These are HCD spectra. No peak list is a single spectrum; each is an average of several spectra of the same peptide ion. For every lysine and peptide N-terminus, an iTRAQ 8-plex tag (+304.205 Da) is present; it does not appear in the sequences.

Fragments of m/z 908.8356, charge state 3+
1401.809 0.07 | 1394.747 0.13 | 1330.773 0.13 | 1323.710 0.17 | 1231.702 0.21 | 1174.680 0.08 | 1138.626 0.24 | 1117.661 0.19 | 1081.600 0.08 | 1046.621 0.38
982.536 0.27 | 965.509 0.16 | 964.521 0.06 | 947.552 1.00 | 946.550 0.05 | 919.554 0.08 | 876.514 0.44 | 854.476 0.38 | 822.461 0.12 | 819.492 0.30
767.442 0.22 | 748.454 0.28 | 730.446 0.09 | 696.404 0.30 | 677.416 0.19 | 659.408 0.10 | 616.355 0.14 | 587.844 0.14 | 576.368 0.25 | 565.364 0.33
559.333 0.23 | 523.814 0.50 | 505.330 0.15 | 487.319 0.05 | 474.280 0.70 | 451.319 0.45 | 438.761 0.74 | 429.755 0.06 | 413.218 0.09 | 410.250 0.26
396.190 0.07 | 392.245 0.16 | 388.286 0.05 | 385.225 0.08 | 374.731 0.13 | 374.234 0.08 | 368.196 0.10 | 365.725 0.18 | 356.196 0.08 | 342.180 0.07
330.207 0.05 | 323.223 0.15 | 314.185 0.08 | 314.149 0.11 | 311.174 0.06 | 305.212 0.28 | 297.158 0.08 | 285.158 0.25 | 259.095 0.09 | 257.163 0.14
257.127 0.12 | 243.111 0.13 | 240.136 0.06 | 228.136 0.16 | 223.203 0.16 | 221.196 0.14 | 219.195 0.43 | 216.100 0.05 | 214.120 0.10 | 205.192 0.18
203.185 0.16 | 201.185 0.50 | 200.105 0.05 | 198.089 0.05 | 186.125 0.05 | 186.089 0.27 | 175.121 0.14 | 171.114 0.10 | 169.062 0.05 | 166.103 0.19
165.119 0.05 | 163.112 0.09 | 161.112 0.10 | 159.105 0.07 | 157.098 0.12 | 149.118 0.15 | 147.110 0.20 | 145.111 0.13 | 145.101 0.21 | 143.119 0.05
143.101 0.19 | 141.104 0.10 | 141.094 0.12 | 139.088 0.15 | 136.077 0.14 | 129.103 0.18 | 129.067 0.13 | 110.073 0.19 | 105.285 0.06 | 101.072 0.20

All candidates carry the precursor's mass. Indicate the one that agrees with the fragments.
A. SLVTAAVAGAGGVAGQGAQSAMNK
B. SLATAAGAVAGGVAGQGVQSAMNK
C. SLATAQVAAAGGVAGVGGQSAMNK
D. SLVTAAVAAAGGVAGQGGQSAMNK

Choice B, SLATAAGAVAGGVAGQGVQSAMNK.

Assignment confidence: secure, 99%
Interpreted peaks:
- y1, 451.319
- y2, 565.364
- y3, 696.404
- y4, 767.442
- y5, 854.476
- y6, 982.536
- y7, 1081.600
- y8, 1138.626
- y10, 1323.710
- y11, 1394.747
- b1, 392.245
- b2, 505.330
- b3, 576.368
- b4, 677.416
- b5, 748.454
- b6, 819.492
- b7, 876.514
- b8, 947.552
- b9, 1046.621
- b10, 1117.661
- b11, 1174.680
- b12, 1231.702
- b13, 1330.773
- b14, 1401.809
- y6-H2O, 964.521
- y6-NH3, 965.509
- b2-H2O, 487.319
- b4-H2O, 659.408
- b5-H2O, 730.446
- a8, 919.554
- int AGG, 186.089
- int AAG, 200.105
- int GGV, 214.120
- int GAV, 228.136
- int GQG, 243.111
- int AGQ, 257.127
- int QGV, 285.158
- int AGQG, 314.149
- int GQGV, 342.180
- int VAGQ, 356.196
- int QGVQ, 413.218
- Imm-Q, 101.072
- intact tag, 305.212